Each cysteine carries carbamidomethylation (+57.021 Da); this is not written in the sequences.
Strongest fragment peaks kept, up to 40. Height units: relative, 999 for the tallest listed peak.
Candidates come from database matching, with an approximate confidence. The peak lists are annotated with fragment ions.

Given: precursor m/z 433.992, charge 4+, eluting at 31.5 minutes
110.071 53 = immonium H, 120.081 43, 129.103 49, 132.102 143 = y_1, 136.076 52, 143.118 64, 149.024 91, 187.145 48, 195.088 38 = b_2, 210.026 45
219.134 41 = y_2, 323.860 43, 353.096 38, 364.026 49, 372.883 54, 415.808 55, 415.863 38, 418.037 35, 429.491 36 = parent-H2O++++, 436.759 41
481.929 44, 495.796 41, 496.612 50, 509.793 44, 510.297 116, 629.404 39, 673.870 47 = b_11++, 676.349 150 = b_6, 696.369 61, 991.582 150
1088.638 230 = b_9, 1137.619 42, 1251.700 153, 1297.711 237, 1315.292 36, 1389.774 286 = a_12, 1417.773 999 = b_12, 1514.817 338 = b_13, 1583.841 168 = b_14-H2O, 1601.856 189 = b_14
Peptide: GHRPLDKKREEAPSL
Match confidence: 0.99
Competing matches: none found
Chemical formula: C74H125N25O23
Theoretical neutral mass: 1731.9380 Da
Bonds covered: 7 of 14
Source protein: Fibrinogen beta chain (FGB, P02675)
Taxon: Homo sapiens
Measured neutral mass: 1731.939 Da
Order not fixed by the main ion series: G1-H2, R3-D6, K7-R9

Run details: The specimen is from Homo sapiens. Serum extracted with two acetonitrile-based methods (low molecular weight proteomics with trypsin digestion; endogenous peptidomics); untargeted LC-MS/MS on Q Exactive, label free, analysed with PEAKS. Recorded for this sample: material: serum. Protease: none. The spectra were recorded on Q Exactive.